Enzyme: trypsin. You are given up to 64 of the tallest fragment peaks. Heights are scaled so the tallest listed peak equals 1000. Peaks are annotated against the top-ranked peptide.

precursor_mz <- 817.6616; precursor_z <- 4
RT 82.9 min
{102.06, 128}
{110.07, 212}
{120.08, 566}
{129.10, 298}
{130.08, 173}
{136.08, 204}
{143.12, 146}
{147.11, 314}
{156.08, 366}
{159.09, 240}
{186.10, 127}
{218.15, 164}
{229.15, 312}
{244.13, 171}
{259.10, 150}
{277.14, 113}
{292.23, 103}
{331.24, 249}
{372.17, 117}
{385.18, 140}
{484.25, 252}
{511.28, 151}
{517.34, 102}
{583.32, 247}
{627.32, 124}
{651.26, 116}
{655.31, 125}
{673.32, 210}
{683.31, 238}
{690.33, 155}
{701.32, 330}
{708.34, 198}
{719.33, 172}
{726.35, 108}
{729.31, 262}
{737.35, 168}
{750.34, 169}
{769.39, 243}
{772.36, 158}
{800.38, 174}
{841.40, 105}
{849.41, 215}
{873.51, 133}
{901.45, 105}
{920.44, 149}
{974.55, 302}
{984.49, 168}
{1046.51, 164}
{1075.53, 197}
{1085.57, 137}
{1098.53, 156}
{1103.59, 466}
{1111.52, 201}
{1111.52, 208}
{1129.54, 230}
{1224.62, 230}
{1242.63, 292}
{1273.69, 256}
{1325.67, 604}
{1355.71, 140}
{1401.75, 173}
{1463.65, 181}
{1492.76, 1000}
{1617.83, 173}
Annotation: 102.06 (imm. E), 120.08 (imm. F), 147.11 (y1), 331.24 (y3), 517.34 (y5), 750.34 (b7), 849.41 (b8), 873.51 (y8), 920.44 (b9), 974.55 (y9), 1085.57 (y10-H2O), 1103.59 (y10), 1273.69 (y12), 1401.75 (y14)
Suggested sequence: FSTVDEAVALANDSEFGLGAGIETENISVALK
How sure: 45%
Competing matches: FSTVDEAVALANDSEFGLGAGIETENLSVALK - 45%
These differ only by I and L, which have the same mass.
Measured neutral mass: 3266.617 Da